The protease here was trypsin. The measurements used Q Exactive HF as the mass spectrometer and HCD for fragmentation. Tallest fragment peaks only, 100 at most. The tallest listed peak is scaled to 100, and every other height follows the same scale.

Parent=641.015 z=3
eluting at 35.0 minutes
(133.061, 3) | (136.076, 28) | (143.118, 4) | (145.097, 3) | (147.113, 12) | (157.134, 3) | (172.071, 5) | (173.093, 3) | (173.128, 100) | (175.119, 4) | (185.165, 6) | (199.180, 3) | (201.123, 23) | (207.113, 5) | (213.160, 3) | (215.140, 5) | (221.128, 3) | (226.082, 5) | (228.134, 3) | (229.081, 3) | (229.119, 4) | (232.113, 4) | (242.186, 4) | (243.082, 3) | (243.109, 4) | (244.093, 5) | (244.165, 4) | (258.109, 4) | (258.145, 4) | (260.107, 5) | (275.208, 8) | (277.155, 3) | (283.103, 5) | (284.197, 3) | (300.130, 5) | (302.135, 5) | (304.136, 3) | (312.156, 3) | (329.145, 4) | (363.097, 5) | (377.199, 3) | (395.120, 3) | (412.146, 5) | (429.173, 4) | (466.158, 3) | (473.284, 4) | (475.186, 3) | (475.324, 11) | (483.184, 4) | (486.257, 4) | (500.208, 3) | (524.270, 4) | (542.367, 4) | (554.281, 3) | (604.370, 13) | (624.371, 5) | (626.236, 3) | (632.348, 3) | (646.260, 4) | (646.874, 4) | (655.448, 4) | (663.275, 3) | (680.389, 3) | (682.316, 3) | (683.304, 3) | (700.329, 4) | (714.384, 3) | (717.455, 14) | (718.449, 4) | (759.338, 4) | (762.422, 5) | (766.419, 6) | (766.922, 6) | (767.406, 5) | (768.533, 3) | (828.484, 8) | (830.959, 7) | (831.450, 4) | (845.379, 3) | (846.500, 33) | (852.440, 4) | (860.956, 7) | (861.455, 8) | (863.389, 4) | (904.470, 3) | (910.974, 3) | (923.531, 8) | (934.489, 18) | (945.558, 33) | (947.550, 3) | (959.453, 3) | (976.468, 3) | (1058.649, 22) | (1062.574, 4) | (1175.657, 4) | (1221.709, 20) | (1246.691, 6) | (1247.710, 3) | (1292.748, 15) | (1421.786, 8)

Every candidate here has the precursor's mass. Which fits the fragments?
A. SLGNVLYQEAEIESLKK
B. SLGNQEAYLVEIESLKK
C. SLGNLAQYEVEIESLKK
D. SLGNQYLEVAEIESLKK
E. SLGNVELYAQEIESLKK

Selected: B, SLGNQEAYLVEIESLKK.

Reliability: firm
Ions assigned: 136.076 (Y immonium), 147.113 (y1), 172.071 (int. GN), 173.128 (a2), 185.165 (int. LV-CO), 201.123 (b2), 213.160 (int. LV), 229.119 (int. VE), 242.186 (int. LK), 243.109 (int. NQ), 258.109 (int. QE), 258.145 (b3), 275.208 (y2), 277.155 (int. YL), 300.130 (int. GNQ), 329.145 (int. QEA), 429.173 (int. GNQE), 473.284 (y8++), 475.324 (y4), 604.370 (y5), 646.874 (y11++), 682.316 (b7-H2O), 683.304 (b7-NH3), 700.329 (b7), 717.455 (y6), 766.419 (y13-H2O++), 766.922 (y13-NH3++), 828.484 (y7-H2O), 845.379 (b8-H2O), 846.500 (y7), 852.440 (y15-NH3++), 860.956 (y15++), 861.455 (y15++ 13C), 863.389 (b8), 945.558 (y8), 959.453 (b9-NH3), 976.468 (b9), 1058.649 (y9), 1221.709 (y10), 1292.748 (y11), 1421.786 (y12)